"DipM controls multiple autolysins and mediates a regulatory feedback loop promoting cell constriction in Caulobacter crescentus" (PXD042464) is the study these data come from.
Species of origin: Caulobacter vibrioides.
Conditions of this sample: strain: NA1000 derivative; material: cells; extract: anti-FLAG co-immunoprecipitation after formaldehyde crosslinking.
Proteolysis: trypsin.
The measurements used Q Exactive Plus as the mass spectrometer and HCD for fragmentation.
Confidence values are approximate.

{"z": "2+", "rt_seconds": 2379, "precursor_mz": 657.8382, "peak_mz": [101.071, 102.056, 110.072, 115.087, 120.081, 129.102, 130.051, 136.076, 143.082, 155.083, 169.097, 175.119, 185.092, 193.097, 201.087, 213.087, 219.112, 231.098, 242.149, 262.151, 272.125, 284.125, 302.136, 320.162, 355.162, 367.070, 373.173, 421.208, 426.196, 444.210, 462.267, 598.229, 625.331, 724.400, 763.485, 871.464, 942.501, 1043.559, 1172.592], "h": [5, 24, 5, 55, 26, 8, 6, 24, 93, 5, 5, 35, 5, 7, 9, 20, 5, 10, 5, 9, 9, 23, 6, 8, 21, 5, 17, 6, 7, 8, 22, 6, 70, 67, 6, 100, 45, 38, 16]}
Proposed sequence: AAETAFVYSISR [high]
Chemical formula: C59H91N15O19; Monoisotopic mass: 1313.6616 Da; Error: +0.2 ppm; Matched intensity: 91%; Bond coverage: 9 of 11; Species: Caulobacter vibrioides; Observed mass: 1313.662 Da; Peptide ends: one end was not made by the enzyme
Ions assigned: {"immonium E": 102.056, "a2+": 115.087, "immonium F": 120.081, "immonium Y": 136.076, "b2+": 143.082, "y1+": 175.119, "internal-AE": 201.087, "internal-ET-H2O": 213.087, "internal-AF": 219.112, "internal-ET": 231.098, "y2+": 262.151, "b3+": 272.125, "internal-AET-H2O": 284.125, "internal-AET": 302.136, "internal-TAF": 320.162, "b4-H2O+": 355.162, "b4+": 373.173, "b5-H2O+": 426.196, "b5+": 444.210, "y4+": 462.267, "y5+": 625.331, "y6+": 724.400, "y7+": 871.464, "y8+": 942.501, "y9+": 1043.559, "y10+": 1172.592}